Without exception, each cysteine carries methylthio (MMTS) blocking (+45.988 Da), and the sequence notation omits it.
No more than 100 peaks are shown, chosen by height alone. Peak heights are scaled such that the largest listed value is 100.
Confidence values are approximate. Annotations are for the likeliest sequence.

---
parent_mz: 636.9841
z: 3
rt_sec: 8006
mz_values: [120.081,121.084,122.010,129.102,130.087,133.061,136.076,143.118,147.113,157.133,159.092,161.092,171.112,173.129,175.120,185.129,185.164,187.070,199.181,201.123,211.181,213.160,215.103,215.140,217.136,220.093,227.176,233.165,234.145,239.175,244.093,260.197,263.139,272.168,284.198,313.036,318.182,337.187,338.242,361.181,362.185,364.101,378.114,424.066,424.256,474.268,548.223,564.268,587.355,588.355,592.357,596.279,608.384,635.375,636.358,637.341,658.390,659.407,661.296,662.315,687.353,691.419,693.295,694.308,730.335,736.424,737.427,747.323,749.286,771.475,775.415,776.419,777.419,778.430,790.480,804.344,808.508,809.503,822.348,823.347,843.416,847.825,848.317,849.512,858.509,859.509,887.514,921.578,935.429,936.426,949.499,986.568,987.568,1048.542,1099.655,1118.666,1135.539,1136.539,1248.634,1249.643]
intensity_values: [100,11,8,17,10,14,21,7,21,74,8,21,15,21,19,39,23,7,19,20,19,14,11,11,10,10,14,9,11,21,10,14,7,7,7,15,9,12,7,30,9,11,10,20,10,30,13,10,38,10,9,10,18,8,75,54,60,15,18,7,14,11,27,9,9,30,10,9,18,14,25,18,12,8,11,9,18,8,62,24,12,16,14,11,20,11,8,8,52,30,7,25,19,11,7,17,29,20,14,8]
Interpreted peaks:
m/z 147.113: y1+
m/z 234.145: y2+
m/z 564.268: y5+
m/z 693.295: y6+
m/z 822.348: y7+
m/z 935.429: y8+
m/z 1135.539: y10+
m/z 1248.634: y11+
m/z 185.129: b2+
m/z 284.198: b3+
m/z 548.223: b5+
m/z 661.296: b6+
m/z 129.102: y1-H2O+
m/z 130.087: y1-NH3+
m/z 804.344: y7-H2O+
m/z 843.416: b8-H2O+
m/z 157.133: a2+
m/z 364.101: int(VDC)
m/z 378.114: int(DCI)
m/z 823.347: y7+ M+1
m/z 936.426: y8+ M+1
m/z 1136.539: y10+ M+1
m/z 1249.643: y11+ M+1
Proposed sequence: AIVDCIISIIEENSESK
Assignment confidence: almost certain, 99%
Runners-up: none in contention
Calculated monoisotopic mass: 1907.9220 Da; Precursor error: +4.4 ppm; Bond coverage: 11 of 16; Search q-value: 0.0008; Species: Rattus norvegicus

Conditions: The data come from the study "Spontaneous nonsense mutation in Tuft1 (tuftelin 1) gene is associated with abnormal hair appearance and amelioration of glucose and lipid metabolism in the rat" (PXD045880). Sample from Rattus norvegicus. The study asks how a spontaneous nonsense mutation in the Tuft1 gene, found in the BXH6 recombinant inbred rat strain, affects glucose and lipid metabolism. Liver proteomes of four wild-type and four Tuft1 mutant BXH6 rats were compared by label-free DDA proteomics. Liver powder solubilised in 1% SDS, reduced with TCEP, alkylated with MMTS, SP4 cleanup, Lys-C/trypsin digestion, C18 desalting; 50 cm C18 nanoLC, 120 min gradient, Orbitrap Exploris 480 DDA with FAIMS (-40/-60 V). Conditions of this sample: strain: BXH6 recombinant inbred; material: liver; genotype: Tuft1 nonsense mutant. The protease used was trypsin. MS/MS on Orbitrap Exploris 480, fragmentation by HCD.